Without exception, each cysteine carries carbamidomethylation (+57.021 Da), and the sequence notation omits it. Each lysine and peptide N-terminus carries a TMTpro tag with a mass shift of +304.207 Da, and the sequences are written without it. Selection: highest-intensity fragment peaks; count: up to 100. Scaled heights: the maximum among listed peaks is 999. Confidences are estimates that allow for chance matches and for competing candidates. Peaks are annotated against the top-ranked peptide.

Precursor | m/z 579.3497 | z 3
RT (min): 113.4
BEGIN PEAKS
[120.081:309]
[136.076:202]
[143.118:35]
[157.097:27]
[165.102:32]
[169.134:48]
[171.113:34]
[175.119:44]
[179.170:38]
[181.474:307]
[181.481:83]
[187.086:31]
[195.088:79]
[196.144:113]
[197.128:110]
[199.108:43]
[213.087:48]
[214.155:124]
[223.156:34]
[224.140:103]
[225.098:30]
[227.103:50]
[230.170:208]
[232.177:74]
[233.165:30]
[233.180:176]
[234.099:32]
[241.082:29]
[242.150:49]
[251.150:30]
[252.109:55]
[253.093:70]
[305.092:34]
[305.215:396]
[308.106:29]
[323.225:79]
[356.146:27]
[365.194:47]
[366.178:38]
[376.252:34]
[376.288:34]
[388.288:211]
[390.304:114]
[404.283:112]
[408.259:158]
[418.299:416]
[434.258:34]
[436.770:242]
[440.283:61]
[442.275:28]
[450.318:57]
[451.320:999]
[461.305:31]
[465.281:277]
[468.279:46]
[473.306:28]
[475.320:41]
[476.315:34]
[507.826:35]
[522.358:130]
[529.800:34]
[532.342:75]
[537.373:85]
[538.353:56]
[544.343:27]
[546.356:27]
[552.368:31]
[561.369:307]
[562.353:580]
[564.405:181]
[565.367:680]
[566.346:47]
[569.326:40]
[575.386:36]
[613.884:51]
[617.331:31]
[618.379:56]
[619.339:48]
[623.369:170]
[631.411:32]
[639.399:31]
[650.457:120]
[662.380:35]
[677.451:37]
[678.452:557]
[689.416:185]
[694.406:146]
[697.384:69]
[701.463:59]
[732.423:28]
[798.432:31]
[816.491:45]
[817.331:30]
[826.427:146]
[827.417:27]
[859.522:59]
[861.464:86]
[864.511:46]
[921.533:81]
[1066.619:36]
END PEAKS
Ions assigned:
y1 +K: 451.320
y2 +D: 566.346
y3 +G: 623.369
y4 +A: 694.406
y6 +GL: 864.511
y7 +G: 921.533
y8++ +H: 529.800
b1 +L: 418.299
b2 +F: 565.367
b3 +I: 678.452
b4++ +H: 408.259
b5++ +G: 436.770
b6++ +G: 465.281
a1: 390.304
a2: 537.373
a3: 650.457
internal-GL-CO: 143.118
internal-GL: 171.113
internal-HG: 195.088
internal-IH-CO: 223.156
internal-GLA: 242.150
internal-IH: 251.150
internal-HGG: 252.109
internal-IHGG: 365.194
immonium F: 120.081
cleaved tag: 305.215
Putative peptide: LFIHGGLAGDK
Conf.: firm, 99%
Not ruled out: none
Mods: only the fixed ones
Error: -0.3 ppm
Intensity explained: 48%
Backbone bonds with an ion: 10 of 10
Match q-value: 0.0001
Protein: Rab9 effector protein with kelch motifs (Rabepk, Q8VCH5)
Position in protein: 213-223
Taxon: Mus musculus
Measured neutral mass: 1735.027 Da

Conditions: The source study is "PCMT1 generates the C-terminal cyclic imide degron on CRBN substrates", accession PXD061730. The study covers Homo sapiens and Mus musculus. Sample details: run type: fraction series; material: hippocampus; tmt channels: wild type and Crbn knockout mice (4 each); fraction: 7. Digestion enzyme: trypsin. These are HCD spectra acquired on Orbitrap Eclipse.